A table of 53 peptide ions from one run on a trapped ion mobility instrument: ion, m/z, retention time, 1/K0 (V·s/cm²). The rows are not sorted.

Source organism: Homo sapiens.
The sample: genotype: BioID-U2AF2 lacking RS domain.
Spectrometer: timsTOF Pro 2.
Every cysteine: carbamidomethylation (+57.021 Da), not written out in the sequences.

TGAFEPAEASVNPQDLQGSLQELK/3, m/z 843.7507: 82.8 min, 1/K0 1.093
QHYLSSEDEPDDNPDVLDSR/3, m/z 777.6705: 55.2 min, 1/K0 0.932
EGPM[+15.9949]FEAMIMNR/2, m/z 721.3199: 70.5 min, 1/K0 1.005
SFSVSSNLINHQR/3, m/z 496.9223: 50.8 min, 1/K0 0.790
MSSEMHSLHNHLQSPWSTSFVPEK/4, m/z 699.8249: 61.0 min, 1/K0 0.943
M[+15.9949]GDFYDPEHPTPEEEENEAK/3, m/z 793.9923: 49.8 min, 1/K0 0.931
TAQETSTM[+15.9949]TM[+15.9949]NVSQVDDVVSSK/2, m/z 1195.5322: 51.7 min, 1/K0 1.268
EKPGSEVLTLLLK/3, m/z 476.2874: 78.2 min, 1/K0 0.827
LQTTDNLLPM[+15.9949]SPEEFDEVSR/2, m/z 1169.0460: 77.5 min, 1/K0 1.260
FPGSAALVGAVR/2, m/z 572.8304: 63.2 min, 1/K0 0.920
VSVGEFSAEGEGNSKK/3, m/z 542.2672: 39.3 min, 1/K0 0.882
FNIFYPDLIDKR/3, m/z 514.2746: 81.2 min, 1/K0 0.843
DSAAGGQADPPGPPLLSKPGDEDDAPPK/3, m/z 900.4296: 59.0 min, 1/K0 1.024
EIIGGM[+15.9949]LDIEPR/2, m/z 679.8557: 67.5 min, 1/K0 0.991
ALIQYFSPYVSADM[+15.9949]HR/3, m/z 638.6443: 74.0 min, 1/K0 0.965
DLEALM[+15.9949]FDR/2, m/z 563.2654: 67.0 min, 1/K0 0.887
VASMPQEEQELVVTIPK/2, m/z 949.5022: 75.4 min, 1/K0 1.187
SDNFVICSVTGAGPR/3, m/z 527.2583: 65.2 min, 1/K0 0.858
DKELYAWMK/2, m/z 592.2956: 57.6 min, 1/K0 0.929
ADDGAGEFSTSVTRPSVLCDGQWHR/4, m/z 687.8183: 63.7 min, 1/K0 0.950
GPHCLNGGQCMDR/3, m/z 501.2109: 27.7 min, 1/K0 0.786
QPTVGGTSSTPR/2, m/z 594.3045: 29.7 min, 1/K0 0.925
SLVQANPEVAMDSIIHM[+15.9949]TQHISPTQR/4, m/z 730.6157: 81.1 min, 1/K0 0.982
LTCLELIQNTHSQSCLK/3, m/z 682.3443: 60.0 min, 1/K0 0.936
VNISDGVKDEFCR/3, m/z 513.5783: 54.8 min, 1/K0 0.840
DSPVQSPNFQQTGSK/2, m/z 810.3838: 45.5 min, 1/K0 1.031
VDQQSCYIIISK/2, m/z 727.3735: 57.1 min, 1/K0 1.032
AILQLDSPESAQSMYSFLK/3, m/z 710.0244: 91.8 min, 1/K0 0.906
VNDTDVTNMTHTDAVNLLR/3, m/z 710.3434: 68.9 min, 1/K0 0.900
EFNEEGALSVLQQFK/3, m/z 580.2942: 89.4 min, 1/K0 0.910
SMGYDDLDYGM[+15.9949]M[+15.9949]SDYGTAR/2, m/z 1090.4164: 60.8 min, 1/K0 1.204
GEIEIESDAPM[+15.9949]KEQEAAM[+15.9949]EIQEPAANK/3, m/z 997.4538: 60.3 min, 1/K0 1.047
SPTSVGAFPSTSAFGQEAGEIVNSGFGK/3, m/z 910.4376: 89.8 min, 1/K0 1.040
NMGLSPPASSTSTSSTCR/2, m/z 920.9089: 44.4 min, 1/K0 1.141
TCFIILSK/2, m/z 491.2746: 63.6 min, 1/K0 0.845
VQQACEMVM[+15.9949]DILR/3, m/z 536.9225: 75.9 min, 1/K0 0.817
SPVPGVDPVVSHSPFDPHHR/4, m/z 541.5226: 57.2 min, 1/K0 0.869
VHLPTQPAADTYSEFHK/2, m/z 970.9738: 53.4 min, 1/K0 1.170
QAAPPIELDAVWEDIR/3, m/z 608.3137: 93.3 min, 1/K0 0.941
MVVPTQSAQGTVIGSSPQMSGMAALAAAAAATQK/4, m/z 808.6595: 91.6 min, 1/K0 1.085
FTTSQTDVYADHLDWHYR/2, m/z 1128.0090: 62.2 min, 1/K0 1.263
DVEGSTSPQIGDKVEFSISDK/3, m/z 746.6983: 65.2 min, 1/K0 0.942
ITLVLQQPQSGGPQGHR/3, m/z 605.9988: 53.0 min, 1/K0 0.882
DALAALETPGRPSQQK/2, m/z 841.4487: 52.2 min, 1/K0 1.114
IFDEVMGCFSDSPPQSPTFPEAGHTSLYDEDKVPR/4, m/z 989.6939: 82.8 min, 1/K0 0.952
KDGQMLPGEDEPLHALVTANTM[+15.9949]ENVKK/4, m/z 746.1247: 62.0 min, 1/K0 0.988
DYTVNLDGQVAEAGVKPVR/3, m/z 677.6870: 63.3 min, 1/K0 0.999
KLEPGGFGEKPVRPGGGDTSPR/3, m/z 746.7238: 36.4 min, 1/K0 0.931
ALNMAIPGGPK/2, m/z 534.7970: 57.5 min, 1/K0 0.880
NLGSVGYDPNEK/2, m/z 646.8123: 43.1 min, 1/K0 0.988
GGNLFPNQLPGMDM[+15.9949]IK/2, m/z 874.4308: 80.0 min, 1/K0 1.095
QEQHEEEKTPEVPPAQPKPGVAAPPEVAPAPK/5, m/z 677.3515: 51.0 min, 1/K0 1.043
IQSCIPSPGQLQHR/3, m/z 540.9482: 48.6 min, 1/K0 0.878